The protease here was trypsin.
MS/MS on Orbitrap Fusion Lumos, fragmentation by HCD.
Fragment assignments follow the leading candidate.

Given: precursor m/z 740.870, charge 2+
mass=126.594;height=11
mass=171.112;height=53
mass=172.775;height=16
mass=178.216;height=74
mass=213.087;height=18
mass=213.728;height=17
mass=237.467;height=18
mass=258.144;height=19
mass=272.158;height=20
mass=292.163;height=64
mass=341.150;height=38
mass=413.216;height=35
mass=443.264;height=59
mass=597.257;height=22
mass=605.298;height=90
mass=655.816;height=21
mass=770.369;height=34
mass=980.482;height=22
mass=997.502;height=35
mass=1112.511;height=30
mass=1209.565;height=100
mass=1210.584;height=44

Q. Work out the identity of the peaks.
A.
- 413.216: y3
- 770.369: y6
- 997.502: y8
- 1112.511: y9
- 1209.565: y10
- 605.298: y10++
- 655.816: y11++
- 171.112: b2
- 272.158: b3
- 258.144: y2-H2O
- 980.482: y8-NH3
- 213.087: int PD

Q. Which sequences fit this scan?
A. VATPDQVEEVHEK (very high)

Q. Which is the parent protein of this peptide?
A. Triosephosphate isomerase (K7WKJ3), residues 227 to 239.